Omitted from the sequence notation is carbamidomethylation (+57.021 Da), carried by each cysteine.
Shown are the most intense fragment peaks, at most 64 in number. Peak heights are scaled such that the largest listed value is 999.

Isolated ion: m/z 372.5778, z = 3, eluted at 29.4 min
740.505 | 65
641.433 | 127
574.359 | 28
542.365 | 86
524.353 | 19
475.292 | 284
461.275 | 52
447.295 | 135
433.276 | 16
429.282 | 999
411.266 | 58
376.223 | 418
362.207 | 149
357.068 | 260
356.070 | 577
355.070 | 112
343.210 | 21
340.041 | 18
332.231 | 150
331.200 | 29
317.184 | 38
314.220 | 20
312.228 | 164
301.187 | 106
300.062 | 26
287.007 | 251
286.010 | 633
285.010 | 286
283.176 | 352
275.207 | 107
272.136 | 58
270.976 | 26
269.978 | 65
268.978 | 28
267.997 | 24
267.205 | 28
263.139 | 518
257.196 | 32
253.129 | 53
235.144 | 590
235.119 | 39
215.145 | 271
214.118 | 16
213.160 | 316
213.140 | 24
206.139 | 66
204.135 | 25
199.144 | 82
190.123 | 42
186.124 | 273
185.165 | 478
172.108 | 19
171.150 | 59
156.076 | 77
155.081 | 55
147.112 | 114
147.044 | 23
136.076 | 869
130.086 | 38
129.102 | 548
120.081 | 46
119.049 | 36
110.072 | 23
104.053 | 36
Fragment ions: 129.102 -> y1-H2O, 130.086 -> y1-NH3, 136.076 -> imm. Y, 147.112 -> y1, 155.081 -> internal PG, 171.150 -> internal VV-CO, 185.165 -> internal VI-CO, 186.124 -> internal GK, 199.144 -> internal VV, 213.160 -> internal VI, 215.145 -> y4²⁺, 235.144 -> a2, 257.196 -> y2-H2O, 263.139 -> b2, 275.207 -> y2, 283.176 -> internal PGK, 312.228 -> internal VIV, 314.220 -> y3-H2O, 332.231 -> y3, 376.223 -> b3, 429.282 -> y4, 447.295 -> a4, 475.292 -> b4, 542.365 -> y5, 574.359 -> b5, 641.433 -> y6, 740.505 -> y7
Possible peptides:
* YVIVVIPGKK - almost certain
Modified residues: none
Chemical formula: C55H94N12O12
Theoretical neutral mass: 1114.7114 Da
Explained intensity: 68%
Cleavages seen: 8 of 9
Protein's organism: Salmo salar
Observed mass: 1114.712 Da
Stretches of unproven order: Y1-V2

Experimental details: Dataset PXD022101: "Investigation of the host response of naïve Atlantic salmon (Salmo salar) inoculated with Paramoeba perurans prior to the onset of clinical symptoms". The specimen is from Salmo salar. Sample conditions: material: blood serum. Enzymatic digestion was performed using trypsin. The mass spectrometer used was Q Exactive, with HCD as the fragmentation method.